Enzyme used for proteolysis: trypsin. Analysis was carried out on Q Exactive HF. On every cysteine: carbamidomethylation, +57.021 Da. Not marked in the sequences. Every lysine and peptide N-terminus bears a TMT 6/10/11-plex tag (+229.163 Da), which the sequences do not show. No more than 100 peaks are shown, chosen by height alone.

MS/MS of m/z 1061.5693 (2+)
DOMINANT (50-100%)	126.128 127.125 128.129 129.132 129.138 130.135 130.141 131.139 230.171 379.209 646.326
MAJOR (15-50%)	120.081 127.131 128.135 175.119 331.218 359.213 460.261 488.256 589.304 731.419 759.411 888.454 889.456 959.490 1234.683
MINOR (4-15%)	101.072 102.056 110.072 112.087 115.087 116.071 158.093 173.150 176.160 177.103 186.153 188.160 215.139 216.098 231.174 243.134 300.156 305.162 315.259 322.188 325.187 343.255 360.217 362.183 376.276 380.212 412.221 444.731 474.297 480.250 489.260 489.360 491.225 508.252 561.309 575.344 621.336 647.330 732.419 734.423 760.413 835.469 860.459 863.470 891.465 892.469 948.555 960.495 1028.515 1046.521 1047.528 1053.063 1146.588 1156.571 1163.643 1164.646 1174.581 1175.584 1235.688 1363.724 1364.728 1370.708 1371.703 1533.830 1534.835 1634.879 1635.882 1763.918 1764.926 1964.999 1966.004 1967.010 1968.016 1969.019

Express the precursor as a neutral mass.
From (m/z − 1.00728) × 2 we get 2121.124 Da.

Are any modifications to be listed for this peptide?
No, there is none to report.

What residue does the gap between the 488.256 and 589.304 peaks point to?
gap=101.048; residue=threonine (T); residue mass=101.048

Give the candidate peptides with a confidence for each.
{"EETGIEASQLTIIEGFR": 0.99}

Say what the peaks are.
immonium Q 101.072 | immonium E 102.056 | immonium R-NH3 112.087 | immonium F 120.081 | tag reporter 126.128 | tag reporter 127.125 | tag reporter 127.131 | tag reporter 128.129 | tag reporter 128.135 | tag reporter 129.132 | tag reporter 129.138 | tag reporter 130.135 | tag reporter 130.141 | tag reporter 131.139 | y1-NH3 158.093 | y1 175.119 | internal LT 215.139 | internal SQ 216.098 | cleaved tag 230.171 | cleaved tag isotope 231.174 | internal IE 243.134 | internal GIE 300.156 | y2-NH3 305.162 | y2 322.188 | a1 331.218 | b1 359.213 | b1 isotope 360.217 | y3-NH3 362.183 | y3 379.209 | y3 isotope 380.212 | a2 460.261 | b2 488.256 | b2 isotope 489.260 | y4-NH3 491.225 | y4 508.252 | a3 561.309 | b3 589.304 | y5 621.336 | b4 646.326 | b4 isotope 647.330 | a5 731.419 | a5 isotope 732.419 | y6 734.423 | b5 759.411 | b5 isotope 760.413 | y7 835.469 | a6 860.459 | b6 888.454 | b6 isotope 889.456 | y8 948.555 | b7 959.490 | b7 isotope 960.495 | b8-H2O 1028.515 | b8 1046.521 | b8 isotope 1047.528 | parent-NH3++ 1053.063 | a9 1146.588 | b9-H2O 1156.571 | y10 1163.643 | y10 isotope 1164.646 | b9 1174.581 | b9 isotope 1175.584 | y11 1234.683 | y11 isotope 1235.688 | y12 1363.724 | y12 isotope 1364.728 | b11-H2O 1370.708 | b11-H2O isotope 1371.703 | y14 1533.830 | y14 isotope 1534.835 | y15 1634.879 | y15 isotope 1635.882 | y16 1763.918 | y16 isotope 1764.926

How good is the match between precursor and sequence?
Calc. m/z 1061.5651, error +4.0 ppm.